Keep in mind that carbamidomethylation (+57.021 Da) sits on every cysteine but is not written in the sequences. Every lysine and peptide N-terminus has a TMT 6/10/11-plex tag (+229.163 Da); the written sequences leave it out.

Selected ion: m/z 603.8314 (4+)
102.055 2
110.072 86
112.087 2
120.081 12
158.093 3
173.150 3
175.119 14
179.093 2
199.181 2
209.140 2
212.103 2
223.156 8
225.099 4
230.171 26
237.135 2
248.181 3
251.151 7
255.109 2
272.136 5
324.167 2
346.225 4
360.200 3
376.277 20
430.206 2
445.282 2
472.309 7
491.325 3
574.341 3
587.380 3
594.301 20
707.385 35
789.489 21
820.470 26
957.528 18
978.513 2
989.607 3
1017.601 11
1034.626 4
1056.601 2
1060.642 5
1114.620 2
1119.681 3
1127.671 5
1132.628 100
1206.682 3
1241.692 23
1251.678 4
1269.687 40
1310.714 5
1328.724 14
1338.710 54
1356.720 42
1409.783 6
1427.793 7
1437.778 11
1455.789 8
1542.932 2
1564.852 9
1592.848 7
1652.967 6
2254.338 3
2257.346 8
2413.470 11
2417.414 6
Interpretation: KSDVEDHSVHLLFSANR - confident, 99%
Mods: only the fixed ones
Molecular formula: C100[13C]8H172N28[15N]2O32
Backbone bonds with an ion: 11 of 16
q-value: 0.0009
Precursor neutral mass: 2411.296 Da
Peaks accounted for:
b6+ 1132.63
imm H 110.07
b8-H2O+ 1338.71
b8+ 1356.72
b7+ 1269.69
y6+ 707.39
whole tag 230.17
y7+ 820.47
a7+ 1241.69
b3+ 789.49
y5+ 594.30
y8+ 957.53
y1+ 175.12
a8+ 1328.72
imm F 120.08
b5+ 1017.60
b9-H2O+ 1437.78
a10+ 1564.85
internal HL-CO 223.16
b9+ 1455.79
internal HL 251.15
a9+ 1427.79
b10+ 1592.85
y2-NH3+ 272.14
b7-H2O+ 1251.68
internal HS 225.10
a5+ 989.61
y1-NH3+ 158.09
y3+ 360.20
imm E 102.06
imm R-NH3 112.09
b6-H2O+ 1114.62
internal HSV 324.17
y9+ 1056.60
internal VH 237.14
y4-NH3+ 430.21
internal VH-CO 209.14

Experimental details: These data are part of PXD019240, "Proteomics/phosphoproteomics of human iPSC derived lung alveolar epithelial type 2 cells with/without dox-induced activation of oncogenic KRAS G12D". The specimen is from Homo sapiens. Sample conditions: strain: iPSC line with NKX2-1 GFP and SFTPC tdTomato reporters; material: iPSC-derived alveolar epithelial type 2 cells; genotype: doxycycline-inducible KRAS G12D in AAVS1; extract: whole proteome; tmt mix: doxycycline vs vehicle. Protein digestion was performed with trypsin. Recorded on Q Exactive HF-X. Multiply charged fragments may be listed at their singly charged m/z, since the data were charge-deconvoluted.